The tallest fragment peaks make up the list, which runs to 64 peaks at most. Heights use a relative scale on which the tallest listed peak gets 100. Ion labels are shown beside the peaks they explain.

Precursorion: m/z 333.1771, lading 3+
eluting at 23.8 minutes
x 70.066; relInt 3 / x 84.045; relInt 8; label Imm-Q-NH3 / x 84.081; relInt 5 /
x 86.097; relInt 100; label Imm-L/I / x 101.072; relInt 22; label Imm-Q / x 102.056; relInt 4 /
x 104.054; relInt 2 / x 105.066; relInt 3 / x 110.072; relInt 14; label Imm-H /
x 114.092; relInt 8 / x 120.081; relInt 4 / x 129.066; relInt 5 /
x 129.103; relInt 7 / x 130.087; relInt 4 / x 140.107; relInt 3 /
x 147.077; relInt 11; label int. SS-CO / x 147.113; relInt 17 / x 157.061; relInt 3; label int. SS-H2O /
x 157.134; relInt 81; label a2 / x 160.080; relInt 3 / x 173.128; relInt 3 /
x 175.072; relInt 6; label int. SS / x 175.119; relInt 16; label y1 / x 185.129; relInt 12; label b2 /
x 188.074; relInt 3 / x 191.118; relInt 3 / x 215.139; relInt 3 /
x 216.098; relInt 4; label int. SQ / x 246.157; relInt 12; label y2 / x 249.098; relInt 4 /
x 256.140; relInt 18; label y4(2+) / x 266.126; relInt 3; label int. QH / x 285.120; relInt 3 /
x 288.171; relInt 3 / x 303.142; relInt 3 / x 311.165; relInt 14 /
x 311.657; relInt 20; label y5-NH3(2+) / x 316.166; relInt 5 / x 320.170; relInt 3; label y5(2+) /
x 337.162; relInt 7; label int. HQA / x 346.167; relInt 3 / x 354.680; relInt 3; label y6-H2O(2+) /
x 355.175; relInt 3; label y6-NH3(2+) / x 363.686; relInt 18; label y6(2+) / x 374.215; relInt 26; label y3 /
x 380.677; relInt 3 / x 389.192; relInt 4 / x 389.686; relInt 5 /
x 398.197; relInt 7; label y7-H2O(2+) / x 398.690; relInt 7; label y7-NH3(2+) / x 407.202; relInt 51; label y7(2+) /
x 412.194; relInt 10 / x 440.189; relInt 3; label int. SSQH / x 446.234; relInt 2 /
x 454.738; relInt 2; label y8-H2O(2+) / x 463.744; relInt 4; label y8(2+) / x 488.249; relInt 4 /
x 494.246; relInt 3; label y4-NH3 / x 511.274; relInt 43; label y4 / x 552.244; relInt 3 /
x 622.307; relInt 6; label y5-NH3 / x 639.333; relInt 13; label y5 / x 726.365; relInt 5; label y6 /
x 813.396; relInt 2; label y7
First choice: ALSSQHQAR
Estimated confidence: 99%
Formula: C40H68N16O14
Calculated monoisotopic mass: 996.5101 Da
Mass error: -0.6 ppm
Explained intensity: 79%
Backbone bonds with an ion: 8 of 8
Protein match: Endoplasmic reticulum chaperone BiP (HSPA5, P11021)
Residues: 298-306
Species: Homo sapiens
Measured neutral mass: 996.509 Da

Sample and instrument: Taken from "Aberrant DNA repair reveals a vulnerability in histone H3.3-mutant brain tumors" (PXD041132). The sample is from Homo sapiens. Sample details: strain: U2OS; material: cells (histone gel bands from total extract). Protein digestion was performed with trypsin. The mass spectrometer used was Q Exactive HF, with HCD as the fragmentation method.